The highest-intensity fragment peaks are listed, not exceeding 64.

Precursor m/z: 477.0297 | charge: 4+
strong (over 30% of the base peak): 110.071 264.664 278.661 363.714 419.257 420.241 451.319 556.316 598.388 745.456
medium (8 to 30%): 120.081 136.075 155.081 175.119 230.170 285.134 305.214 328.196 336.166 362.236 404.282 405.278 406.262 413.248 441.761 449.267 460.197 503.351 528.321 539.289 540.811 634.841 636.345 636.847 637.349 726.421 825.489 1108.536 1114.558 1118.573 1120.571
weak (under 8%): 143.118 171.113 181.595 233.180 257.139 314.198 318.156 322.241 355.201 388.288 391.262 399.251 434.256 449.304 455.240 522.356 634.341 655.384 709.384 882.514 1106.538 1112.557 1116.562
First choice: [TMTpro]-NHVAVPTHFFK[TMTpro], very high
Explained intensity: 59% | Protein's organism: Mus musculus | Observed mass: 1904.090 Da
What each peak is: 110.071 (immonium H), 120.081 (immonium F), 143.118 (int(VA-CO)), 171.113 (int(VA)), 257.139 (int(HF-CO)), 278.661 (b2 2+), 285.134 (int(HF)), 305.214 (cleaved tag), 318.156 (int(PTH-H2O)), 328.196 (b3 2+), 336.166 (int(PTH)), 355.201 (b4-NH3 2+), 363.714 (b4 2+), 391.262 (a1), 413.248 (b5 2+), 419.257 (b1), 441.761 (y4 2+), 451.319 (y1), 528.321 (a2), 539.289 (b2-NH3), 540.811 (y6 2+), 556.316 (b2), 598.388 (y2), 655.384 (b3), 726.421 (b4), 745.456 (y3), 825.489 (b5), 882.514 (y4)

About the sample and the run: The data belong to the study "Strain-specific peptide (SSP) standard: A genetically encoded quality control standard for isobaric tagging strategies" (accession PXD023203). The sample was taken from Mus musculus. Conditions of this sample: material: liver; mixed channels: liver from 8 mouse strains (129S1/SvImJ, A/J, C57BL/6J, CAST/EiJ, NOD/ShiLtJ, NZO/HlLtJ, PWK/PhJ, WSB/EiJ). The protein sample was treated with trypsin for digestion. Run on Orbitrap Eclipse, fragmented with HCD.